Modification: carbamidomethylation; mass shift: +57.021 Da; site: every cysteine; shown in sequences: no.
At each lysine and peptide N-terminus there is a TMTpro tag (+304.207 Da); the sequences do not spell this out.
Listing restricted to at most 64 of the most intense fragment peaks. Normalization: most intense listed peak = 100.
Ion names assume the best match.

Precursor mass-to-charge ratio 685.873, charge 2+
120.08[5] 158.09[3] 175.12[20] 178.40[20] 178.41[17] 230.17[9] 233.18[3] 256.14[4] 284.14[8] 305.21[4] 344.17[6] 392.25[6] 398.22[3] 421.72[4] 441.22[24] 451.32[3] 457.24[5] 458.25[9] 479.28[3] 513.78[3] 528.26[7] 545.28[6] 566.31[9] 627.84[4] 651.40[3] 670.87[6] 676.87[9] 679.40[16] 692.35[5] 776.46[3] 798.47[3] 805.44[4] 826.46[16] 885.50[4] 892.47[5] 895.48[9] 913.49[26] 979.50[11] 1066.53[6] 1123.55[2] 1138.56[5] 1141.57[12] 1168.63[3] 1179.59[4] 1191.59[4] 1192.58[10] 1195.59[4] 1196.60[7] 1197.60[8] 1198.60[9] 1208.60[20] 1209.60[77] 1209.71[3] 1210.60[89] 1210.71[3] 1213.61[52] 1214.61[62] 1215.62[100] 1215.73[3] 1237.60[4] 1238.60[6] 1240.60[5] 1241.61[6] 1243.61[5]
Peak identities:
mz,ion
120.08,imm F
158.09,y1-NH3+
175.12,y1+
305.21,whole tag
344.17,y2-NH3+
392.25,b1+
441.22,y3-NH3+
458.25,y3+
479.28,b2+
528.26,y4-NH3+
545.28,y4+
566.31,b3+
651.40,a4+
676.87,parent-H2O++
679.40,b4+
692.35,y5+
798.47,a5+
805.44,y6+
826.46,b5+
885.50,a6+
892.47,y7+
895.48,b6-H2O+
913.49,b6+
979.50,y8+
Peptide: SSSLFSPWR
Confidence: 99%
Calculated mass: 1369.7315 Da
Protein: Vasculin-like protein 1 (GPBP1L1, Q9HC44)
Species: Homo sapiens
Precursor neutral mass: 1369.731 Da
Residues whose order the peaks leave open: P7-W8

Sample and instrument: Sample origin: Homo sapiens. Sample conditions: strain: HCT116; material: cell lysate; extract: soluble fraction after 48-58 °C heat gradient; multiplexed treatments: water control, O-acetyl-ADP-ribose, ADP-ribose, nicotinamide, NAD, AMP (1 mM each). Digestion was done with trypsin. Instrument: Orbitrap Fusion Lumos; fragmentation: HCD.